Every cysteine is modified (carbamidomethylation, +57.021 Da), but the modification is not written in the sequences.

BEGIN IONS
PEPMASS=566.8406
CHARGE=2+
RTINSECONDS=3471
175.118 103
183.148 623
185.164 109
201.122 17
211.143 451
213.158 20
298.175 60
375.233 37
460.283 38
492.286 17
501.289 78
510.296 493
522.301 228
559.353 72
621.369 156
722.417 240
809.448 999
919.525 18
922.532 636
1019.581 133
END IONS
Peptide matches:
1. LPLSTVFVTR: 0.99
Error: +1.3 ppm | Neutral mass: 1131.667 Da
Fragment assignments:
| m/z | ion |
|---|---|
| 175.118 | y1 |
| 183.148 | a2 |
| 201.122 | int. LS |
| 211.143 | b2 |
| 298.175 | int. PLS |
| 375.233 | y3 |
| 501.289 | y9-H2O(2+) |
| 510.296 | y9(2+) |
| 522.301 | y4 |
| 621.369 | y5 |
| 722.417 | y6 |
| 809.448 | y7 |
| 922.532 | y8 |
| 1019.581 | y9 |

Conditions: The proteins were cleaved with trypsin. Measurements were performed with Q Exactive as the instrument.